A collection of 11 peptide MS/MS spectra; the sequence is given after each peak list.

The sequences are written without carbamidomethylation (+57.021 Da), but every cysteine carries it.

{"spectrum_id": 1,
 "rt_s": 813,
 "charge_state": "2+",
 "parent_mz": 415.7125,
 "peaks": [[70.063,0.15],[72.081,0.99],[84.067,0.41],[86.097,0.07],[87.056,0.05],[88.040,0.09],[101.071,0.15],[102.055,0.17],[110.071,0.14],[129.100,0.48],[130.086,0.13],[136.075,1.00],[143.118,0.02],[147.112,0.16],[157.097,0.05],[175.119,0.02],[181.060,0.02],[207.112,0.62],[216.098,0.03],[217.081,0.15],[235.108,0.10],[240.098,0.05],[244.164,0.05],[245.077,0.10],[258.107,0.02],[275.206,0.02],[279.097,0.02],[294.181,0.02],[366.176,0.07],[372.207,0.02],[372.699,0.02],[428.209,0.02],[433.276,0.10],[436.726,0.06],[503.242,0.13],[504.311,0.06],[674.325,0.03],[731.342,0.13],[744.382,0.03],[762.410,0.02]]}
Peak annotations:
m/z 72.081: imm. V
m/z 87.056: imm. N
m/z 102.055: imm. E
m/z 110.071: imm. H
m/z 129.100: a2
m/z 130.086: y1-NH3
m/z 147.112: y1
m/z 157.097: b2
m/z 294.181: y2
m/z 366.176: y6^2+
m/z 674.325: y5
m/z 731.342: y6
Candidates, best first:
  VGNEHFK	95%
Molecular formula: C37H55N11O11
Theoretical neutral mass: 829.4083 Da

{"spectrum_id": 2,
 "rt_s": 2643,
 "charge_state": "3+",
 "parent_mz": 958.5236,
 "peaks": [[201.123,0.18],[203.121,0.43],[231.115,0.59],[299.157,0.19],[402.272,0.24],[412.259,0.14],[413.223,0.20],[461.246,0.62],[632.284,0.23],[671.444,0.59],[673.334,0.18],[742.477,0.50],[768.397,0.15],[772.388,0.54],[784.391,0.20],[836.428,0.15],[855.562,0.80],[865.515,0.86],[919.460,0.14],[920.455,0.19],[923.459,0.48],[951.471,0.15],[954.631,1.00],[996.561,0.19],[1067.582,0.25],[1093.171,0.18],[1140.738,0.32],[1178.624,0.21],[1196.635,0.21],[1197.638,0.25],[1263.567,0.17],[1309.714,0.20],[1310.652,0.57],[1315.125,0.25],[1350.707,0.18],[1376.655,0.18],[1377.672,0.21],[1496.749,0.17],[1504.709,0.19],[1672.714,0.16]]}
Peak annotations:
m/z 402.272: y4
m/z 632.284: b11^2+
m/z 671.444: y7
m/z 673.334: b6
m/z 742.477: y8
m/z 772.388: b7
m/z 855.562: y9
m/z 919.460: b8
m/z 951.471: b18-H2O^2+
m/z 954.631: y10
m/z 1140.738: y12
m/z 1263.567: b11
m/z 1376.655: b12
m/z 1504.709: b13
Candidates, best first:
  YGTTHLVFNDDIQGTASVVLAGLVAALK	90%
Molecular formula: C130H209N33O40
Theoretical neutral mass: 2872.5335 Da
Likely interfering peptide: VDVDELKPVAEDWAIEAMPTFIFLK (3+), giving y7 865.515, y8 996.561, y10 1196.635, y11 1309.714, b12 1310.652

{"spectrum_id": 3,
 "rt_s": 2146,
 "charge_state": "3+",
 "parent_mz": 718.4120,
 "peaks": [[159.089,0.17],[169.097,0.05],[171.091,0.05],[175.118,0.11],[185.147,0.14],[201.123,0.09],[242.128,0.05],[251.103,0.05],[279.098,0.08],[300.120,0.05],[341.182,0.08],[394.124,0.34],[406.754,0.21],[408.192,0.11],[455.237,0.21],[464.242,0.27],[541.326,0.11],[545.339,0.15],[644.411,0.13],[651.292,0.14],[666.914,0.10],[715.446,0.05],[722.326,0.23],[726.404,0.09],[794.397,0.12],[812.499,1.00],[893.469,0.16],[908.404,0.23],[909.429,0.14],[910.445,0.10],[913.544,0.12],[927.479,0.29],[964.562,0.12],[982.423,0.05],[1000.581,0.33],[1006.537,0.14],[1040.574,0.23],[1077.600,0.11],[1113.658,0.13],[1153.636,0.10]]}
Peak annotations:
m/z 159.089: imm. W
m/z 169.097: int. PA
m/z 175.118: y1
m/z 201.123: int. SL
m/z 406.754: y8^2+
m/z 455.237: b8-H2O^2+
m/z 464.242: b8^2+
m/z 541.326: b4
m/z 545.339: y5
m/z 644.411: y6
m/z 715.446: y7
m/z 726.404: b6
m/z 812.499: y8
m/z 910.445: b8-NH3
m/z 913.544: y9
m/z 927.479: b8
m/z 1000.581: y10
m/z 1040.574: b9
m/z 1113.658: y11
m/z 1153.636: b10
Candidates, best first:
  RVWVGQNSLLSTPAVSAVIR	99%
Molecular formula: C96H161N29O27
Theoretical neutral mass: 2152.2117 Da

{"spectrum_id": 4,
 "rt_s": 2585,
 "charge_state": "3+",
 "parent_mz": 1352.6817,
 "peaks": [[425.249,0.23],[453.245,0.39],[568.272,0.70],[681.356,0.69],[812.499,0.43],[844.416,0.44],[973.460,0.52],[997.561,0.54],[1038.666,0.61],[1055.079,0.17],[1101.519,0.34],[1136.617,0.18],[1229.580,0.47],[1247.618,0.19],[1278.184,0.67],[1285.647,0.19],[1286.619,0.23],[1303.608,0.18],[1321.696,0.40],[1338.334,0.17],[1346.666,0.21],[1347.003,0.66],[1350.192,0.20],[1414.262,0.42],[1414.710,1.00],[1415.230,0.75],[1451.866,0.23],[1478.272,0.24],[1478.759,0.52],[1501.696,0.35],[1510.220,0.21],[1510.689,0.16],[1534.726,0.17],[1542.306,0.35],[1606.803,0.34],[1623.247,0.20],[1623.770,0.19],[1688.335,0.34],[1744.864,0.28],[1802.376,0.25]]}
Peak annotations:
m/z 425.249: a4
m/z 453.245: b4
m/z 568.272: b5
m/z 681.356: b6
m/z 812.499: y8
m/z 844.416: b7
m/z 973.460: b8
m/z 997.561: y18^2+
m/z 1038.666: y10
m/z 1055.079: y19^2+
m/z 1101.519: b9
m/z 1136.617: y20^2+
m/z 1229.580: b10
m/z 1247.618: y32^3+
m/z 1278.184: y22^2+
m/z 1286.619: b11
m/z 1303.608: b21^2+
m/z 1321.696: y23^2+
m/z 1346.666: prec-H2O^3+
m/z 1347.003: prec-NH3^3+
m/z 1478.272: y26^2+
m/z 1501.696: b13
m/z 1542.306: y27^2+
m/z 1606.803: y28^2+
m/z 1688.335: y29^2+
m/z 1744.864: y30^2+
m/z 1802.376: y31^2+
Candidates, best first:
  TTLHDLYEQQGQSPWYDNLCRPVTDLLPLIASGVR	90%
Molecular formula: C180H279N49O56S
Theoretical neutral mass: 4055.0211 Da

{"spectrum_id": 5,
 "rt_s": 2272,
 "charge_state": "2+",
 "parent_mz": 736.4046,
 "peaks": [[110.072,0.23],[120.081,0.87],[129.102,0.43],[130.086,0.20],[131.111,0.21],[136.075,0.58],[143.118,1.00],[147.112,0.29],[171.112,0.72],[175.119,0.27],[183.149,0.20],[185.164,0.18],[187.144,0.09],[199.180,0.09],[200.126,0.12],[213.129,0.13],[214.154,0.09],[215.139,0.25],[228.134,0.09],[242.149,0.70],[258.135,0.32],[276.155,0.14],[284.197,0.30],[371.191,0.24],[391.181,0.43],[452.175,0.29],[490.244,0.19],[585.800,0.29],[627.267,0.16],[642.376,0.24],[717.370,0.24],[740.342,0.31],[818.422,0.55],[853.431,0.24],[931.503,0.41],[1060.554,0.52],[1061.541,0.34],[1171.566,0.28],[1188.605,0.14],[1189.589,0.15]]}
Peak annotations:
m/z 129.102: y1-H2O
m/z 130.086: y1-NH3
m/z 143.118: a2
m/z 147.112: y1
m/z 171.112: b2
m/z 187.144: int. IT-CO
m/z 214.154: int. LQ-CO
m/z 215.139: int. IT
m/z 228.134: int. NL
m/z 242.149: int. LQ
m/z 276.155: y2
m/z 284.197: b3
m/z 371.191: int. LQE
m/z 391.181: y3
m/z 490.244: y4
m/z 585.800: y10-H2O^2+
m/z 717.370: y6
m/z 818.422: y7
m/z 931.503: y8
m/z 1060.554: y9
m/z 1171.566: y10-NH3
m/z 1188.605: y10
Candidates, best first:
  AVLQEITNLVDEK	99%
Molecular formula: C64H110N16O23
Theoretical neutral mass: 1470.7930 Da

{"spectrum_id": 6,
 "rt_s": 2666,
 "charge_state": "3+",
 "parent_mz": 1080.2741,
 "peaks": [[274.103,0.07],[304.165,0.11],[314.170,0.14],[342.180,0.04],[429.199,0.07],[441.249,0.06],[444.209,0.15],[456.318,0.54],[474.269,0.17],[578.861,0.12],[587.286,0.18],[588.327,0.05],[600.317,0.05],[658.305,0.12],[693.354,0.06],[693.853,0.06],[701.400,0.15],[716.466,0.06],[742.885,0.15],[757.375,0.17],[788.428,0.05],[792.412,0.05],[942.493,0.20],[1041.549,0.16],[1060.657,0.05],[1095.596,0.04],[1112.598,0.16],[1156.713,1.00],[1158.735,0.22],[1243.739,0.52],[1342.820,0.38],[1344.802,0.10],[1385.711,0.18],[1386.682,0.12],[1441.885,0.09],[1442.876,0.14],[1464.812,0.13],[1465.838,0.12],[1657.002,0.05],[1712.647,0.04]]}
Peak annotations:
m/z 274.103: int. SAD
m/z 314.170: int. DVV
m/z 342.180: int. PPF
m/z 429.199: int. DVVD
m/z 441.249: int. PPFV
m/z 444.209: int. TLND
m/z 456.318: y4
m/z 578.861: y10^2+
m/z 701.400: int. PPFVFL
m/z 716.466: y6
m/z 942.493: b9
m/z 1041.549: b10
m/z 1112.598: b11
m/z 1156.713: y10
m/z 1243.739: y11
m/z 1342.820: y12
m/z 1385.711: b14
m/z 1441.885: y13
m/z 1442.876: y13 isotope
Candidates, best first:
  IVSTLNDAQVASADVVDVVVSPPFVFLPLVK	90%
Molecular formula: C151H244N34O44
Theoretical neutral mass: 3237.7901 Da

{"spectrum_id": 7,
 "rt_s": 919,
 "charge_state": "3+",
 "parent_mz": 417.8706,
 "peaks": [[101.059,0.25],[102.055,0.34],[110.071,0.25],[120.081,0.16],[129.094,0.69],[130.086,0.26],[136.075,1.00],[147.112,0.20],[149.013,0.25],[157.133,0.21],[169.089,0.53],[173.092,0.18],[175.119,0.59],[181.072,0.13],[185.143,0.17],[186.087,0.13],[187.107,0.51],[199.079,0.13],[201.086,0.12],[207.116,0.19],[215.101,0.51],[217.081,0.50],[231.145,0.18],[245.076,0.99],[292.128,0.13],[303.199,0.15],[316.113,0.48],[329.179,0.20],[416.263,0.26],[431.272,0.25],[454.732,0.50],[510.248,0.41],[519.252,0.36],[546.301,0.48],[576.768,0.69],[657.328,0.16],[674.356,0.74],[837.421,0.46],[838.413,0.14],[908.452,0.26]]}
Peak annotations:
m/z 102.055: imm. E
m/z 136.075: imm. Y
m/z 173.092: int. EA-CO
m/z 175.119: y1
m/z 187.107: a2
m/z 201.086: int. EA
m/z 215.101: b2
m/z 217.081: int. DE-CO
m/z 245.076: int. DE
m/z 292.128: int. YQ
m/z 316.113: int. DEA
m/z 431.272: y3
m/z 454.732: y7^2+
m/z 510.248: y8-H2O^2+
m/z 519.252: y8^2+
m/z 546.301: y4
m/z 576.768: y9^2+
m/z 657.328: y5-NH3
m/z 674.356: y5
m/z 837.421: y6
m/z 908.452: y7
Candidates, best first:
  VDEAYQDQKR	99%
Molecular formula: C52H82N16O20
Theoretical neutral mass: 1250.5891 Da

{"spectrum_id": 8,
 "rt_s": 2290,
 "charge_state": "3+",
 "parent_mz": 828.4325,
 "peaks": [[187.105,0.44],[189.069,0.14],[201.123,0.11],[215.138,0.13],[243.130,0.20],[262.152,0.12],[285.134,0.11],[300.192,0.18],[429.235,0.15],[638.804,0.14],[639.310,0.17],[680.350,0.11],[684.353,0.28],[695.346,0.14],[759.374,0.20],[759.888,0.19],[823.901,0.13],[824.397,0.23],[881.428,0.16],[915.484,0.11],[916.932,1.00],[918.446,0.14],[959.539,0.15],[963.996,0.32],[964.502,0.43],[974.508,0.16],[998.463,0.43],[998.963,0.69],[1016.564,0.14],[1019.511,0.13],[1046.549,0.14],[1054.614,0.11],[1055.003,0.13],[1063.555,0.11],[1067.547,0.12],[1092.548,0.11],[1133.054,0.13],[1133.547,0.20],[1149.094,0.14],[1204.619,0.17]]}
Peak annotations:
m/z 187.105: b2
m/z 300.192: b3
m/z 429.235: b4
m/z 680.350: y6
m/z 881.428: y8
m/z 915.484: y16^2+
m/z 963.996: y17^2+
m/z 964.502: y17^2+ isotope
m/z 1019.511: y18-NH3^2+
m/z 1067.547: b9
m/z 1092.548: y19^2+
m/z 1149.094: y20^2+
Candidates, best first:
  SVIEQPLYHVSHLVSNSLAMMK	90%
Molecular formula: C110H179N29O32S2
Theoretical neutral mass: 2482.2712 Da

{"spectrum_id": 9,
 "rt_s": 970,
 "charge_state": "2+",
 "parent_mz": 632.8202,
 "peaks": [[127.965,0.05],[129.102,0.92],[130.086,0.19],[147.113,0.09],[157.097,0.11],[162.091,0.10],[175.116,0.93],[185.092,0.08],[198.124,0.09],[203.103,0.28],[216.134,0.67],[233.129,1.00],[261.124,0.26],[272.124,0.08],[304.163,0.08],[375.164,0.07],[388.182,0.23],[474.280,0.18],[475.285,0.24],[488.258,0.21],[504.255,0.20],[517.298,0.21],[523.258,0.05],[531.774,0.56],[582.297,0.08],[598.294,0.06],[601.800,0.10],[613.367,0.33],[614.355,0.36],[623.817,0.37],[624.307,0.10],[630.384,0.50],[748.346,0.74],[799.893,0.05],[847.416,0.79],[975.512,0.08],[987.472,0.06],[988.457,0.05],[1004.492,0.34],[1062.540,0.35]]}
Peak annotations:
m/z 175.116: y1
m/z 185.092: b2-H2O
m/z 198.124: int. SK-H2O
m/z 203.103: b2
m/z 216.134: int. SK
m/z 272.124: b3-H2O
m/z 304.163: y2
m/z 488.258: y8^2+
m/z 517.298: b5
m/z 523.258: y9-NH3^2+
m/z 531.774: y9^2+
m/z 582.297: y10^2+
m/z 623.817: prec-H2O^2+
m/z 624.307: prec-NH3^2+
m/z 748.346: y6
m/z 847.416: y7
m/z 975.512: y8
m/z 1062.540: y9
Candidates, best first:
  TTSKVDETVER	99%
Molecular formula: C51H89N15O22
Theoretical neutral mass: 1263.6307 Da

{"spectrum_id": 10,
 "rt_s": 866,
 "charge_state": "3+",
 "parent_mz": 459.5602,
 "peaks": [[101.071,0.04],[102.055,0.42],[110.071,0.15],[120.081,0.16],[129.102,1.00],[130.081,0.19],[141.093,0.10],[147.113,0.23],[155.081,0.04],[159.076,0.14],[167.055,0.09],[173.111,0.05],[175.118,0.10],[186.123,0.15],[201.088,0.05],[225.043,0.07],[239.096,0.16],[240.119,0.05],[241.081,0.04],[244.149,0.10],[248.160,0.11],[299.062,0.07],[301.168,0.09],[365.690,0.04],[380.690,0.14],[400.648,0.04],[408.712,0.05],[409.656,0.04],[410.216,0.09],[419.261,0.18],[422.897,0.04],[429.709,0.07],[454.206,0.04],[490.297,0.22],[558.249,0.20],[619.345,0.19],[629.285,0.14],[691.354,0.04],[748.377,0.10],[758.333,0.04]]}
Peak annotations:
m/z 102.055: imm. E
m/z 129.102: y1-H2O
m/z 147.113: y1
m/z 159.076: a2
m/z 301.168: y6-H2O^2+
m/z 365.690: y7-H2O^2+
m/z 410.216: y8^2+
m/z 419.261: y4
m/z 490.297: y5
m/z 558.249: b5
m/z 619.345: y6
m/z 629.285: b6
m/z 748.377: y7
m/z 758.333: b7
Candidates, best first:
  DAKNEAEEASGKK	99%
Molecular formula: C55H93N17O24
Theoretical neutral mass: 1375.6579 Da

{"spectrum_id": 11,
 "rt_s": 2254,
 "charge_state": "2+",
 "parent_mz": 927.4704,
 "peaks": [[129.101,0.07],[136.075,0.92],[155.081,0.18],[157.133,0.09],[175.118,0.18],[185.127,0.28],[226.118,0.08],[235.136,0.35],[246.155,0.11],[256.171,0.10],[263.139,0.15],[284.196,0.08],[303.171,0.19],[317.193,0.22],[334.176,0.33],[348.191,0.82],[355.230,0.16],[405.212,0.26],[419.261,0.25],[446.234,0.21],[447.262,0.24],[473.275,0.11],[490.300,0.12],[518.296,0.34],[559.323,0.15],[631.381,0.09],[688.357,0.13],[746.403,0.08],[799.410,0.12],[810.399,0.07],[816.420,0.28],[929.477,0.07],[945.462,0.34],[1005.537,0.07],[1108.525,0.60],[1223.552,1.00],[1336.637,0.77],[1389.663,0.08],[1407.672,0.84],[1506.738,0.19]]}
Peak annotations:
m/z 136.075: imm. Y
m/z 157.133: a2
m/z 175.118: y1
m/z 185.127: b2
m/z 246.155: y2
m/z 263.139: int. YV
m/z 284.196: int. VAL
m/z 317.193: y3
m/z 334.176: int. AYV
m/z 348.191: b3
m/z 405.212: int. AYVA
m/z 446.234: y4
m/z 447.262: b4
m/z 490.300: a5
m/z 518.296: b5
m/z 559.323: y5
m/z 631.381: b6
m/z 688.357: y6
m/z 746.403: b7
m/z 816.420: y7
m/z 945.462: y8
m/z 1108.525: y9
m/z 1223.552: y10
m/z 1336.637: y11
m/z 1389.663: y12-H2O
m/z 1407.672: y12
m/z 1506.738: y13
Candidates, best first:
  LAYVALDYEQELEAAR	99%
Molecular formula: C83H128N20O28
Theoretical neutral mass: 1852.9207 Da

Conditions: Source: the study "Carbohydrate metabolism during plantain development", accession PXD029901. Taxonomy: Musa AAB Group. Fruit pulp proteomes of two plantain banana cultivars were followed from bunch emergence to maturity to study starch and sugar synthesis and breakdown. Five plants per cultivar were sampled repeatedly, one fruit per plant, at successive weeks after bunch emergence (6 to 12 weeks analysed by proteomics), combined with metabolite quantification and flux modelling. The proteins were cleaved with trypsin. Measurements were performed with Q Exactive as the instrument.